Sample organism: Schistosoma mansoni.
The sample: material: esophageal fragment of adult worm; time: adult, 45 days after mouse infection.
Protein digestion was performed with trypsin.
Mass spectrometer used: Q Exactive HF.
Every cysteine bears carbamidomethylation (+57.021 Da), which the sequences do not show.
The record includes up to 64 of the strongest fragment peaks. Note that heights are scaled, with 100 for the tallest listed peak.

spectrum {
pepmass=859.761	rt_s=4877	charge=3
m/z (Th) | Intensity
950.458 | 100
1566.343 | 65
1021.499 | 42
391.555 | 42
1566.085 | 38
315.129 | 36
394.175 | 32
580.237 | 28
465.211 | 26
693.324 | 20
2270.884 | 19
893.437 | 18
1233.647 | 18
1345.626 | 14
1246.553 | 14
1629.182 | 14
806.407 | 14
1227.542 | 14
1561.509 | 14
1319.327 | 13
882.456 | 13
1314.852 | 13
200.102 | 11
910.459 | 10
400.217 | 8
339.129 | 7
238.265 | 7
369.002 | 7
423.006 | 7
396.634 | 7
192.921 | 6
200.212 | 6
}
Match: AQDIEAGDGTTSVVVLAGSLLDACSK (90%)
Modifications: only the fixed ones
Molecular formula: C107H181N29O42S
Monoisotopic mass: 2576.2640 Da
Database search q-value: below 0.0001
Organism: Schistosoma mansoni
Peaks accounted for: 394.175: y3 +CSK, 465.211: y4 +A, 580.237: y5 +D, 693.324: y6 +L, 806.407: y7 +L, 893.437: y8 +S, 950.458: y9 +G, 1021.499: y10 +A, 1233.647: y12 +VL, 200.102: b2 +AQ, 315.129: b3 +D, 1227.542: b13-H2O